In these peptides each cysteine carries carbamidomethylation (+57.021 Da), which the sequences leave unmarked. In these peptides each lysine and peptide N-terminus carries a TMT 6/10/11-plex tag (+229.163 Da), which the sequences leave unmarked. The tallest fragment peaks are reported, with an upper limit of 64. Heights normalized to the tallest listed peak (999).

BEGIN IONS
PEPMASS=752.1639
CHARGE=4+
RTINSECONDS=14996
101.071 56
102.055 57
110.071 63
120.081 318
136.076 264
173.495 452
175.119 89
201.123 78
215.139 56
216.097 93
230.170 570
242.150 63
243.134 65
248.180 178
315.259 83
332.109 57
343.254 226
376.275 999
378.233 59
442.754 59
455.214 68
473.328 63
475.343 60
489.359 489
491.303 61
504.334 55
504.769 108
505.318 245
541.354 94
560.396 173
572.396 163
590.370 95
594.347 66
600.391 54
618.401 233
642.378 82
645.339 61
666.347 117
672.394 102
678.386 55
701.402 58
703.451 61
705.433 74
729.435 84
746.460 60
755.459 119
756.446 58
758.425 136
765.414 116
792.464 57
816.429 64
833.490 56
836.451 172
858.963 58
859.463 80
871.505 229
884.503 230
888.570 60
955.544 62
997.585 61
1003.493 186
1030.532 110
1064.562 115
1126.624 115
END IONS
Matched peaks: 376.28 -> y1 +K | 489.36 -> y2 +I | 618.40 -> y3 +E | 746.46 -> y4 +Q | 833.49 -> y5 +S | 343.25 -> b1 +L | 541.35 -> b3 +PT | 672.39 -> b4 +M | 1003.49 -> b7 +SED | 858.96 -> b11++ | 1030.53 -> b14++ +IDD | 600.39 -> y3-H2O | 729.44 -> y4-NH3 | 315.26 -> a1 | 332.11 -> internal-SED | 701.40 -> internal-DKID | 101.07 -> immonium Q | 102.06 -> immonium E | 230.17 -> cleaved tag | 859.46 -> b11++ M+1
Call: LPTMSEDLQDKIDDLSQEIK, 99%
Mods: only the fixed ones
Theoretical neutral mass: 3004.6247 Da
Matched intensity: 42%
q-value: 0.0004
Order not shown by the fragments: P2-T3, S5-D7, L8-K11, I12-D14

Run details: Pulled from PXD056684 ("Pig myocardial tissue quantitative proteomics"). The sample is from Sus scrofa domesticus. Sample conditions: strain: Large White; material: myocardial tissue. Enzyme used for proteolysis: trypsin. Data were collected with HCD fragmentation on Orbitrap Fusion.